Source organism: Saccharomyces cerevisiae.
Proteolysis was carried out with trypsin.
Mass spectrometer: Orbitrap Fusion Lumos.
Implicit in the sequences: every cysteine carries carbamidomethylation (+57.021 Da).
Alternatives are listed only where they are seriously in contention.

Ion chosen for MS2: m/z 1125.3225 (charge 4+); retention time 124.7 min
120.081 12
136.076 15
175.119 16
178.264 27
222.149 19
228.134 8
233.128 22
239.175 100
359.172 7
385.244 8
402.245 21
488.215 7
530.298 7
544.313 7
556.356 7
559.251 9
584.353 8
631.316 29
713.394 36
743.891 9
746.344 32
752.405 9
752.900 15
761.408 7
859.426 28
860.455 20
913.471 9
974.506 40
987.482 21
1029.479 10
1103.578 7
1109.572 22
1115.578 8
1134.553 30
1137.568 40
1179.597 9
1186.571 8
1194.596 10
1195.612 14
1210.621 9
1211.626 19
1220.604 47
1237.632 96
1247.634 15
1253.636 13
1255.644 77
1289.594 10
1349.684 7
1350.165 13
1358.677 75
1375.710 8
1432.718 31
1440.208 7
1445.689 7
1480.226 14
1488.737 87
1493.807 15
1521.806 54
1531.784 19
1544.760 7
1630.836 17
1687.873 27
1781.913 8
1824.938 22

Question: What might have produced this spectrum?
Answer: RRVTNLEFNYTKPYPNFEASFVHGVVGQLFQIDNDNIR 0.99

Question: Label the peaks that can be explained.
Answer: y1 +R = 175.12; y3 +NI = 402.25; y5 +ND = 631.32; y6 +D = 746.34; y7 +I = 859.43; y8 +Q = 987.48; y9 +F = 1134.55; y10 +L = 1247.63; y12 +GQ = 1432.72; y13 +V = 1531.78; y15 +GV = 1687.87; y16 +H = 1824.94; y21(2+) = 1179.60; y24(2+) +PNF = 1358.68; y25(2+) +Y = 1440.21; y26(2+) +P = 1488.74; y24-H2O(2+) = 1349.68; y24-NH3(2+) = 1350.17; y26-NH3(2+) = 1480.23; b12-H2O(2+) = 752.90; internal NL = 228.13; internal PNF = 359.17; internal PNFE = 488.22; internal PNFEA = 559.25; Imm-F = 120.08; Imm-Y = 136.08

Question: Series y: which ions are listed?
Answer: y1, y3, y5, y6, y7, y8, y9, y10, y12, y13, y15, y16, y21, y24, y25 and y26.

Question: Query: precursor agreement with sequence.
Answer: The error is -0.2 ppm, given a calculated m/z of 1125.3227.

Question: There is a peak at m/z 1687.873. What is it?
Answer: m/z 1687.873 represents y15, namely the last 15 residues (GVVGQLFQIDNDNIR), charge 1+.